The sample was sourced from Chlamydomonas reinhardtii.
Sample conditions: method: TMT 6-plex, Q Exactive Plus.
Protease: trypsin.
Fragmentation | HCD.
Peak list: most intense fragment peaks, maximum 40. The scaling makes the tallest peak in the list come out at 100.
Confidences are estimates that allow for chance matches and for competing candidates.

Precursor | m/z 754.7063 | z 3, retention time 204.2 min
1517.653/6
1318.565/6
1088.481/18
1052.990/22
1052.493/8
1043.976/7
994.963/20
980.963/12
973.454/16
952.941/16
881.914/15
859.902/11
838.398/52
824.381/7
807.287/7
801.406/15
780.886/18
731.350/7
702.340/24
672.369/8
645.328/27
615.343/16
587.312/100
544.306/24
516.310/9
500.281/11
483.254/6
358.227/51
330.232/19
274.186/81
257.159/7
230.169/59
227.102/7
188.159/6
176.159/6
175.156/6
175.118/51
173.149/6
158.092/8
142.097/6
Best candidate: (tmt)-QWAGEGDDK(tmt)DDSPEVR
Probability: 99%
Molecular formula: C90[13C]8H150N24[15N]2O35
Monoisotopic mass: 2261.0966 Da
Mass error: +0.2 ppm
Bond coverage: 12 of 15
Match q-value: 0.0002
Neutral mass: 2261.097 Da
Order not shown by the fragments: G6-D7, K9-D10, P13-E14
Marked peaks:
- y(5), 587.31
- y(2), 274.19
- whole tag, 230.17
- b(11)(2+), 838.40
- y(1), 175.12
- b(1), 358.23
- y(9)(2+), 645.33
- y(6), 702.34
- b(2), 544.31
- b(14)(2+), 994.96
- a(1), 330.23
- b(8), 1088.48
- b(10)(2+), 780.89
- b(7), 973.45
- y(15)(2+), 952.94
- b(3), 615.34
- b(12)(2+), 881.91
- b(5), 801.41
- y(4), 500.28
- y(14)(2+), 859.90
- a(2), 516.31
- b(4), 672.37
- y(1)-NH3, 158.09
- y(13)(2+), 824.38
- internal PE, 227.10
- y(11)(2+), 731.35
- y(2)-NH3, 257.16
- y(4)-NH3, 483.25